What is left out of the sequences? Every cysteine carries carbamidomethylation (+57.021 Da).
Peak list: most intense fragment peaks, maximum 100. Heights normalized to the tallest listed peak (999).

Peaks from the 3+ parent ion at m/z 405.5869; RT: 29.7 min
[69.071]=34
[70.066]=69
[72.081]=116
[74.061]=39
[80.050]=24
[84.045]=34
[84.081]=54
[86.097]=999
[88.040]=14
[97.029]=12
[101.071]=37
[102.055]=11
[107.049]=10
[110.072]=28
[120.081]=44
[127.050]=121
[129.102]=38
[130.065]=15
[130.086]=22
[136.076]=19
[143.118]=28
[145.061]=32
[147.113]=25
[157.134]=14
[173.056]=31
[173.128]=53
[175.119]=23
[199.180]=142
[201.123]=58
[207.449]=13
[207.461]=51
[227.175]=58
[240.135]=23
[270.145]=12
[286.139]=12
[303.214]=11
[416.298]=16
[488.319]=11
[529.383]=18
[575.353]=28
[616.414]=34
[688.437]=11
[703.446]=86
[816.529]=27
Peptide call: GDILLSSLIRK
Confidence in the match: 99%
Other candidates: none close
Theoretical neutral mass: 1213.7394 Da
Matched intensity: 69%
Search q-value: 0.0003
Order not fixed by the main ion series: G1-D2
Ions assigned: 147.113 y1 | 74.061 y1++ | 303.214 y2 | 416.298 y3 | 529.383 y4 | 616.414 y5 | 703.446 y6 | 816.529 y7 | 173.056 b2 | 286.139 b3 | 129.102 y1-H2O | 130.086 y1-NH3 | 145.061 a2 | 173.128 int LS-CO | 199.180 int IL-CO | 201.123 int LS | 227.175 int IL | 84.081 K-NH3 immonium | 86.097 L/I immonium | 88.040 D immonium

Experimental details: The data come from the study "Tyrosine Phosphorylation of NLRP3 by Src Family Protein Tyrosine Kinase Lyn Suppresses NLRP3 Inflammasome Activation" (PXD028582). Organism of origin: Mus musculus. The digesting enzyme was trypsin. MS instrument: Q Exactive HF.